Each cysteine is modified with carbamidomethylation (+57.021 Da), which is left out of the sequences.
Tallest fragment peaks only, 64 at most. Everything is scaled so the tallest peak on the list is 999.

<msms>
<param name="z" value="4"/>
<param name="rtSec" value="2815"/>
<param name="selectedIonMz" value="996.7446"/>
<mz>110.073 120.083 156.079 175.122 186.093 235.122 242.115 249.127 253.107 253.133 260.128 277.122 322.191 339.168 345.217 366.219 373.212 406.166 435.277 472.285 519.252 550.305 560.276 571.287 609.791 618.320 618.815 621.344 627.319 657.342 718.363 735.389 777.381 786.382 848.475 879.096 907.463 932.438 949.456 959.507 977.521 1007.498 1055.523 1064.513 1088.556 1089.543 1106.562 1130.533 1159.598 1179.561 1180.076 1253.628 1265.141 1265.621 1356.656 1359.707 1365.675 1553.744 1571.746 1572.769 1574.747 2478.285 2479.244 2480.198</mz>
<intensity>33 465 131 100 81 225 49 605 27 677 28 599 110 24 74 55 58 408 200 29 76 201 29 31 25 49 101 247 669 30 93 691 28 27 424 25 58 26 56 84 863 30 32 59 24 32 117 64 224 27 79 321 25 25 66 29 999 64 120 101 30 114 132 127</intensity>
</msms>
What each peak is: 175.122: y1, 322.191: y2, 435.277: y3, 550.305: y4, 621.344: y5, 735.389: y6, 848.475: y7, 977.521: y8, 1106.562: y9, 1253.628: y10, 627.319: y10++, 718.363: y6-NH3, 959.507: y8-H2O, 1088.556: y9-H2O, 1089.543: y9-NH3, 618.320: y10-H2O++, 249.127: int FE-CO, 277.122: int FE, 406.166: int FEE, 519.252: int FEEL, 120.083: F immonium
First choice: TQASIEIDSLYEGIDFYTSITRARFEELNADLFR
P(correct): 0.90
Lower-ranked matches: none close
Formula: C178H271N45O59
Calculated mass: 3982.9589 Da
Error: -2.4 ppm
From protein: Heat shock cognate 71 kDa protein (HSPA8, P11142)
Residues: 278-311
Observed mass: 3982.949 Da
Order not fixed by the main ion series: T1-R24

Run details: Taxonomy: Homo sapiens. Peptide fragmentation: HCD.